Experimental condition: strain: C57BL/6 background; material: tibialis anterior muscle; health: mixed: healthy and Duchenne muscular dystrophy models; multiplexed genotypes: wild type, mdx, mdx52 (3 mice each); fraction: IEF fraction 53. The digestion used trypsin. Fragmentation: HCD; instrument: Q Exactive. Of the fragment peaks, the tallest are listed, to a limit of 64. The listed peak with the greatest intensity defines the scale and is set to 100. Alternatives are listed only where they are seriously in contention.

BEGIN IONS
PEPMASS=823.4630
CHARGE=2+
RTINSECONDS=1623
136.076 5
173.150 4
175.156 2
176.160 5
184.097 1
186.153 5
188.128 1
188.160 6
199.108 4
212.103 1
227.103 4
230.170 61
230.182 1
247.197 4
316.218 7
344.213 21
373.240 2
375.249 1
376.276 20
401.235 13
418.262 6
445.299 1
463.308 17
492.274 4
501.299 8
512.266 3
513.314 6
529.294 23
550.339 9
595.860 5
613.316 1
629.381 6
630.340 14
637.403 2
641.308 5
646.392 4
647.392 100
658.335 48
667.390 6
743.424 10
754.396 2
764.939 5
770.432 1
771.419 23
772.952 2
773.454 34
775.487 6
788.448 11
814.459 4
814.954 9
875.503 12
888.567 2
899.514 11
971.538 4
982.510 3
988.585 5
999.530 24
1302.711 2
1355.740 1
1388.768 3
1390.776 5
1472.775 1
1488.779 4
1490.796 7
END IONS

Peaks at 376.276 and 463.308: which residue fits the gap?
gap=87.032; residue=serine (S); residue mass=87.032

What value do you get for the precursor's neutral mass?
1644.911 Da, i.e. (m/z − 1.00728) × 2.

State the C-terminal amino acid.
Lysine, i.e. K.

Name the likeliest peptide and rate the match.
(+229.16)-NGQEIK(+100.02)PSSK(+229.16) - 90%

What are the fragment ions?
230.170 -> whole tag | 316.218 -> a(1) | 344.213 -> b(1) | 373.240 -> a(2) | 376.276 -> y(1) | 401.235 -> b(2) | 445.299 -> y(2)-H2O | 463.308 -> y(2) | 501.299 -> a(3) | 512.266 -> b(3)-NH3 | 529.294 -> b(3) | 550.339 -> y(3) | 629.381 -> y(4)-H2O | 630.340 -> a(4) | 641.308 -> b(4)-NH3 | 647.392 -> y(4) | 658.335 -> b(4) | 743.424 -> a(5) | 754.396 -> b(5)-NH3 | 771.419 -> b(5) | 814.459 -> prec-H2O^2 | 814.954 -> prec-NH3^2 | 875.503 -> y(5) | 971.538 -> a(6) | 982.510 -> b(6)-NH3 | 988.585 -> y(6) | 999.530 -> b(6) | 1302.711 -> y(9)

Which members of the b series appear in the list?
b1, b2, b3, b4, b5 and b6.

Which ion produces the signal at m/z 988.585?
Ion: y(6). m/z: 988.585. Corresponds to the last 6 residues (IKPSSK), charge 1+.

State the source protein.
Myosin-binding protein C, fast-type (Mybpc2, Q5XKE0), residues 287 to 296.